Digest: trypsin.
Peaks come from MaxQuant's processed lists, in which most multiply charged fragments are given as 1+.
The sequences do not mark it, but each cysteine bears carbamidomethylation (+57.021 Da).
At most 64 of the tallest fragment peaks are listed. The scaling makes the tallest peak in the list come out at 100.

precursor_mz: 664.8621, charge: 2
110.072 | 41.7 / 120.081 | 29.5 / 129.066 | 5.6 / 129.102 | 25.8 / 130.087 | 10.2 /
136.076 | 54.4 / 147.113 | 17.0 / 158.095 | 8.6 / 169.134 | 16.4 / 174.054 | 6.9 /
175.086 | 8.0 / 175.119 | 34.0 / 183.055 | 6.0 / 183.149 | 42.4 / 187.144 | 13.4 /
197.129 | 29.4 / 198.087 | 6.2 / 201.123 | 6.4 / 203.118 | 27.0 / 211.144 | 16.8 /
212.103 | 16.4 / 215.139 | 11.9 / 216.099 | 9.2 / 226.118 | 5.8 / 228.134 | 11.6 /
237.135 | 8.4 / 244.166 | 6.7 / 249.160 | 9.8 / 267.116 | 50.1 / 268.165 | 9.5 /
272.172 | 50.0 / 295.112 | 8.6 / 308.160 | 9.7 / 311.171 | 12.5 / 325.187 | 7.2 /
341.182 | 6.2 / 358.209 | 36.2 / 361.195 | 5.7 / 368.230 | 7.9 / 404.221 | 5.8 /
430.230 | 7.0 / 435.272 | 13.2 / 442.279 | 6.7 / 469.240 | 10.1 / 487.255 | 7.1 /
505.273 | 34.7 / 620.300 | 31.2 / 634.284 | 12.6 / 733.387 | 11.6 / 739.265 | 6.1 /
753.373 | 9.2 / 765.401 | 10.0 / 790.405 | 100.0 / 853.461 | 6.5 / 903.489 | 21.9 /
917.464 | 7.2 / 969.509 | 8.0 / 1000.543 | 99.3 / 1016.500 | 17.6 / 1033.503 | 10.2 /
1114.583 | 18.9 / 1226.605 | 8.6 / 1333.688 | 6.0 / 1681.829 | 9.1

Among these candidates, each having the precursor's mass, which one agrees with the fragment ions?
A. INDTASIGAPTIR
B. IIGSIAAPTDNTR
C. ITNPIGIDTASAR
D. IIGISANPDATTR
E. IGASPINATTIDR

Pick C, ITNPIGIDTASAR.

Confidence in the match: secure
Ions assigned: 790.41 [y(8)] | 1000.54 [y(10)] | 505.27 [y(5)] | 175.12 [y(1)] | 620.30 [y(6)] | 197.13 [b(2)-H2O] | 903.49 [y(9)] | 1114.58 [y(11)] | 187.14 [a(2)] | 311.17 [b(3)-H2O] | 215.14 [b(2)] | 733.39 [y(7)] | 268.17 [internal PIG] | 325.19 [internal NPI] | 404.22 [y(4)]